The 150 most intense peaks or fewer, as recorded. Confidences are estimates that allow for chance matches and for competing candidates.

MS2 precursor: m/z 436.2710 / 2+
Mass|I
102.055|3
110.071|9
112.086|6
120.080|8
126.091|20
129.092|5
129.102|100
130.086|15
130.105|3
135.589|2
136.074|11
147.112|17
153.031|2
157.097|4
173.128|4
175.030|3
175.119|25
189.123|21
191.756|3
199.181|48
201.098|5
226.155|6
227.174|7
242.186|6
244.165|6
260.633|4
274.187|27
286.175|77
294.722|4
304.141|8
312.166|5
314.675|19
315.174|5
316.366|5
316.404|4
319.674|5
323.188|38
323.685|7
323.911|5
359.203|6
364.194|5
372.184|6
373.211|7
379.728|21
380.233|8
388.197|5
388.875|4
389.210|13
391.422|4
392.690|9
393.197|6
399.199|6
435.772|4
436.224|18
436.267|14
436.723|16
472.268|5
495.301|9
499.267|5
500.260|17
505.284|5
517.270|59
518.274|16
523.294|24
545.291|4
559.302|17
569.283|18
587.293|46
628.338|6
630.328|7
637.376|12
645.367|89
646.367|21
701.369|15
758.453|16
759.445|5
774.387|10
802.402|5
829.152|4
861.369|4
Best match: LLKQDVR [almost certain, 99%]
Mods: none; Molecular formula: C38H70N12O11; Calculated mass: 870.5287 Da; Backbone bonds with an ion: 6 of 6; Neutral mass: 870.527 Da; Stretches of unproven order: none
Explained peaks: 645.367 (y5), 517.270 (y4), 199.181 (a2), 323.188 (y5++), 274.187 (y2), 175.119 (y1), 646.367 (y5 13C), 379.728 (y6++), 314.675 (y5-NH3++), 758.453 (y6), 518.274 (y4 13C), 436.267 (prec++), 389.210 (y3), 380.233 (y6++ 13C), 227.174 (b2), 628.338 (y5-NH3), 372.184 (y3-NH3), 112.086 (imm R-NH3), 499.267 (y4-H2O), 315.174 (y5-NH3++ 13C)

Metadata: These are HCD spectra. Sample: chemically synthesised peptides.